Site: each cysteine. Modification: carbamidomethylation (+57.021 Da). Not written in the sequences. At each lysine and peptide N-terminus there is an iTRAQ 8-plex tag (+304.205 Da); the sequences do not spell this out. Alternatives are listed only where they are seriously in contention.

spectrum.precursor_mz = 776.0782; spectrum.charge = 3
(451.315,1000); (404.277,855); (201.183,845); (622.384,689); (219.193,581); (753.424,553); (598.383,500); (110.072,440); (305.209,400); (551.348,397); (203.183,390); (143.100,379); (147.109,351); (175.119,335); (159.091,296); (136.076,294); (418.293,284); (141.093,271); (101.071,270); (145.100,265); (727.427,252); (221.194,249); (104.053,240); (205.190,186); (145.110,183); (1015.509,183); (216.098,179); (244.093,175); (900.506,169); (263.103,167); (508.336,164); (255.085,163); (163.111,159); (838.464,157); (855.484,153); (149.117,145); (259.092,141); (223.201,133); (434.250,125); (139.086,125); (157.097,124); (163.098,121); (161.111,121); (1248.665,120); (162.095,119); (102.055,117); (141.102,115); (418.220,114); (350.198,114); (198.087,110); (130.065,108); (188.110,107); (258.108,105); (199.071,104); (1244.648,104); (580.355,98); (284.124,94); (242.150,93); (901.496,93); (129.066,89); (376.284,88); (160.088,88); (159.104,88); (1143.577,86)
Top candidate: VFAMFDQSQIQEFK (confident, 99%)
Monoisotopic mass: 2325.2289 Da
Matched intensity: 37%
Cleavages seen: 9 of 13
Termini: one end was not made by the enzyme
Order not fixed by the main ion series: F5-Q7, S8-I10
Peak assignments: y1 = 451.315 | b1 = 404.277 | b3 = 622.384 | b4 = 753.424 | y2 = 598.383 | whole tag = 305.209 | b2 = 551.348 | Imm-Q = 101.071 | y3 = 727.427 | Imm-M = 104.053 | y4-NH3 = 838.464 | y4 = 855.484 | Imm-E = 102.055 | a1 = 376.284 | b7 = 1143.577

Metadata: The sample was taken from Homo sapiens. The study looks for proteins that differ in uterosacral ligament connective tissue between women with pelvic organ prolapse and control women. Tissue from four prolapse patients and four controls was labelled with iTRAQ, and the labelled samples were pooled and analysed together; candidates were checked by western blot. Conditions of this sample: material: uterosacral ligament connective tissue. Enzymatic digestion was performed using trypsin. Data were collected on Q Exactive.